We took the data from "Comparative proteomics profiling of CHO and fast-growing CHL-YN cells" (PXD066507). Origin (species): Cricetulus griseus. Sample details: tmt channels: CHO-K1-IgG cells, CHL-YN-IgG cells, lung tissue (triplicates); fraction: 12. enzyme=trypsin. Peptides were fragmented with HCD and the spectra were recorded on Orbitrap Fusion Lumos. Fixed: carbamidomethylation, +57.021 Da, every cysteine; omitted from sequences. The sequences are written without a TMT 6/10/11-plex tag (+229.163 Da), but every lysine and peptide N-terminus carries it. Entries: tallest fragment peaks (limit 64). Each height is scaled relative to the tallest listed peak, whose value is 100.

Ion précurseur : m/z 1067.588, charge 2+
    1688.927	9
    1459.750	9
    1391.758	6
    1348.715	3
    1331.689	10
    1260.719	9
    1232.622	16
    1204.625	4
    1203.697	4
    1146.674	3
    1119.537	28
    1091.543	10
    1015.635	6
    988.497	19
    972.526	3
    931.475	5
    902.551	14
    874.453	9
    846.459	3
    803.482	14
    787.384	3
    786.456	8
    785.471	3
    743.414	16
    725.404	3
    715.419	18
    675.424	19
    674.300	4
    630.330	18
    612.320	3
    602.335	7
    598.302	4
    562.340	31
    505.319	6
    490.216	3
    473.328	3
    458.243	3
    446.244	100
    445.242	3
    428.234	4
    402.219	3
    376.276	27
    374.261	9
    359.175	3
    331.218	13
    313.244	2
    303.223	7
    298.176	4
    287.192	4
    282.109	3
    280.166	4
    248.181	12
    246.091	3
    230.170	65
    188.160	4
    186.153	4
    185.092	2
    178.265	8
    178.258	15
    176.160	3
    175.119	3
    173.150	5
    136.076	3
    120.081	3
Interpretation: TDPSIMGGMIVQIGEK (0.99)
Calculated monoisotopic mass: 2133.1579 Da | Matched intensity: 83% | Bond coverage: 14 of 15 | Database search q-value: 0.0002 | Observed mass: 2133.161 Da
Assignments:
446.244 → b2
230.170 → cleaved tag
562.340 → y3
1119.537 → b9
376.276 → y1
988.497 → b8
675.424 → y4
715.419 → a5
630.330 → b4
743.414 → b5
1232.622 → b10
902.551 → y6
803.482 → y5
331.218 → b1
1091.543 → a9
1331.689 → b11
1688.927 → y14
874.453 → b6
1260.719 → y10
1459.750 → b12
786.456 → y5-NH3
602.335 → a4
303.223 → a1
1391.758 → y11
505.319 → y2
1015.635 → y7
931.475 → b7
428.234 → b2-H2O
298.176 → int PSI
1204.625 → a10
1203.697 → y9
280.166 → int PSI-H2O
359.175 → int IMGG
612.320 → b4-H2O
846.459 → a6
785.471 → y5-H2O
725.404 → b5-H2O
1146.674 → y8
246.091 → int MGG
185.092 → int PS